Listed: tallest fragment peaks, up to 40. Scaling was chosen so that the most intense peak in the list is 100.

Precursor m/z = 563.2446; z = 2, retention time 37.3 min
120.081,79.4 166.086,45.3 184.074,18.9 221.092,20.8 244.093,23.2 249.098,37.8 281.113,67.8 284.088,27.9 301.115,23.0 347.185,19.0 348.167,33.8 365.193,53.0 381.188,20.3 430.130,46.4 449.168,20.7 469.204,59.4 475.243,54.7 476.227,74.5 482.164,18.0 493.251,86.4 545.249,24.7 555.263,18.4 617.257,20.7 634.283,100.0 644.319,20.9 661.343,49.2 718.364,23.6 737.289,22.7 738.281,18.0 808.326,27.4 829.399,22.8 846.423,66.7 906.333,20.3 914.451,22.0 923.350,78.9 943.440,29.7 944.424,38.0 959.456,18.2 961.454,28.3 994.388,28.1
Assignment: NHDDPTGADAL
ID confidence: strong, 90%
Mods: none; Molecular formula: C45H68N14O20; Monoisotopic mass: 1124.4734 Da; Error: +1.1 ppm; Explained intensity: 14%; Backbone bonds with an ion: 5 of 10; Precursor neutral mass: 1124.475 Da; Order not shown by the fragments: N1-D4, P5-G7
Peak annotations: 923.350: b(9), 994.388: b(10), 808.326: b(8), 737.289: b(7), 644.319: y(7), 906.333: b(9)-NH3, 482.164: b(4)
Probable second peptide in the scan: QHVQPAGQDF (2+, m/z 563.77): 166.086: y(1), 281.113: y(2), 365.193: b(3), 493.251: b(4), 634.283: y(6), 661.343: b(6), 718.364: b(7), 846.423: b(8), 961.454: b(9)

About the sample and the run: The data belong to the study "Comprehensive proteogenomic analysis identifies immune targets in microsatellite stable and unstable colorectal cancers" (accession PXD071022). In terms of species, the sample is from Homo sapiens. The sample: material: primary tumor tissue (colon); clinical group: colorectal adenocarcinoma; extract: HLA class I peptides (W6/32 immunoprecipitation). Undigested sample; no protease applied. What were the spectra measured on? Orbitrap Ascend.